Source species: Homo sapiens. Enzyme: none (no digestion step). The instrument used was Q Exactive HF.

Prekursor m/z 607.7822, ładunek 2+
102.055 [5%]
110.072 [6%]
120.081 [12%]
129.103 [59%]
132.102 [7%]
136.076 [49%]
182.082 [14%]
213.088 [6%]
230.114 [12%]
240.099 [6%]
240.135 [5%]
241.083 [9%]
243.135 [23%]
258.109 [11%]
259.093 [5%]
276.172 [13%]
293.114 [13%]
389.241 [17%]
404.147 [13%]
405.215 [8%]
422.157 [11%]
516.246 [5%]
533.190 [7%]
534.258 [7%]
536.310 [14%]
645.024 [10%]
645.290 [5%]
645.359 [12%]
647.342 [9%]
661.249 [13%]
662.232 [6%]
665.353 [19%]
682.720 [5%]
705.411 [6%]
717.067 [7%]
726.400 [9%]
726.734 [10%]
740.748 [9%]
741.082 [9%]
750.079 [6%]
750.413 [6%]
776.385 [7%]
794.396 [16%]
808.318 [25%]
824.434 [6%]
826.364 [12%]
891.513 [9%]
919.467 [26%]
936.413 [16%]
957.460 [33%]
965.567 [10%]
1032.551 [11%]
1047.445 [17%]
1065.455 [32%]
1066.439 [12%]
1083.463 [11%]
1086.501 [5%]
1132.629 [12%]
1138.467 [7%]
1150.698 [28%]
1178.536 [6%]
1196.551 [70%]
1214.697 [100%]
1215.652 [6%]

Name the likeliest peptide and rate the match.
QEYEEFKEL (confident, 99%)

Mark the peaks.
{"immonium Y": 136.076, "y7": 957.460, "b8-H2O": 1065.455, "b6-H2O": 808.318, "y2-H2O": 243.135, "y5": 665.353, "y3": 389.241, "y6": 794.396, "b7-H2O": 936.413, "y4": 536.310, "b3-NH3": 404.147, "int. FK": 276.172, "b5-H2O": 661.249, "int. EY": 293.114, "a2": 230.114, "immonium F": 120.081, "b8-NH3": 1066.439, "b2": 258.109, "int. EYE": 422.157, "b8": 1083.463, "b2-NH3": 241.083, "y5-H2O": 647.342, "int. EFK": 405.215, "y1": 132.102, "b4-NH3": 533.190, "int. EEFK": 534.258, "y6-H2O": 776.385, "b5-NH3": 662.232, "b2-H2O": 240.099, "immonium E": 102.055, "y8": 1086.501, "int. EE": 259.093}

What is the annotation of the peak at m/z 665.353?
mz=665.353; ion=y5; description=the last 5 residues (EFKEL), charge 1+

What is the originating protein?
Kinesin-like protein KIF15 (KIF15, Q9NS87), residues 600 to 608.

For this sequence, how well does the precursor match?
m/z calculated: 607.7824. Resulting error: -0.4 ppm.